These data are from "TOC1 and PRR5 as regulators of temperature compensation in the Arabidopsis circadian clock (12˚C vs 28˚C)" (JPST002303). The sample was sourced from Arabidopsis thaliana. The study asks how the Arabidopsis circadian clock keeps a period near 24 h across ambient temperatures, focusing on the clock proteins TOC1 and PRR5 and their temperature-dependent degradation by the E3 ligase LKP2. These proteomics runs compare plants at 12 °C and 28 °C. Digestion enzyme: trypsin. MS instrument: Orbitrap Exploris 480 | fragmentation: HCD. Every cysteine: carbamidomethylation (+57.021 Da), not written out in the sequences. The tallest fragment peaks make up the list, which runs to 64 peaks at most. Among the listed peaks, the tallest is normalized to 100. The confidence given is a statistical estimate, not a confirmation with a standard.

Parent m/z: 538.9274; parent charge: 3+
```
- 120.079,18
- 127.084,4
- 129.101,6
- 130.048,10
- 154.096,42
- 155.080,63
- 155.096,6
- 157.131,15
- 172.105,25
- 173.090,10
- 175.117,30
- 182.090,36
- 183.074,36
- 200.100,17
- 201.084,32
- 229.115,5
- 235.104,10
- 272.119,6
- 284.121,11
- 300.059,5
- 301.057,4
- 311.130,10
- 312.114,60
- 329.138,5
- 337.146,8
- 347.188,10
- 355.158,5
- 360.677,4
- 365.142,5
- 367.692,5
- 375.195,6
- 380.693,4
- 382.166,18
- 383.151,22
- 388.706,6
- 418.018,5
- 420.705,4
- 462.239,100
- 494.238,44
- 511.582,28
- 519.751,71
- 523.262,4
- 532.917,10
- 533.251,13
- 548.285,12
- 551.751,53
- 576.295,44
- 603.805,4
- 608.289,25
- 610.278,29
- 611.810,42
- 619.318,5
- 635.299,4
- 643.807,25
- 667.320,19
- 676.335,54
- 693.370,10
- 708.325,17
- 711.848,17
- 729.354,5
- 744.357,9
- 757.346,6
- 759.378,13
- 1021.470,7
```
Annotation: y1 +R (175.117); y6 (693.370); y6++ (347.188); y7++ +M(+15.99) (420.705); y8++ +F (494.238); y9++ +D (551.751); y10++ +I (608.289); y11++ +A (643.807); y12++ +E (708.325); b2 +QA (200.100); b3 +E (329.138); y4-NH3 (548.285); y5-NH3 (619.318); y7-CH4SO++ (388.706); y8-CH4SO++ (462.239); y9-CH4SO++ (519.751); y10-CH4SO++ (576.295); y11-CH4SO++ (611.810); y11-NH3++ (635.299); y12-CH4SO++ (676.335); b2-H2O (182.090); b2-NH3 (183.074); b3-H2O (311.130); b3-NH3 (312.114); b4-H2O (382.166); b4-NH3 (383.151); b6-H2O (610.278); b7-H2O (757.346); a2 (172.105); precursor-H2O+++ (532.917); internal-AE-CO (173.090); internal-AE (201.084); internal-ID (229.115); internal-SF (235.104); internal-AEA (272.119); F immonium (120.079); precursor-H2O+++ iso1 (533.251)
Possible peptides:
1. QAEAIDFM(+15.99)GASFRR | very high, 99%
Modifications: oxidation on M8
Formula: C69H107N21O22S
Theoretical neutral mass: 1613.7620 Da
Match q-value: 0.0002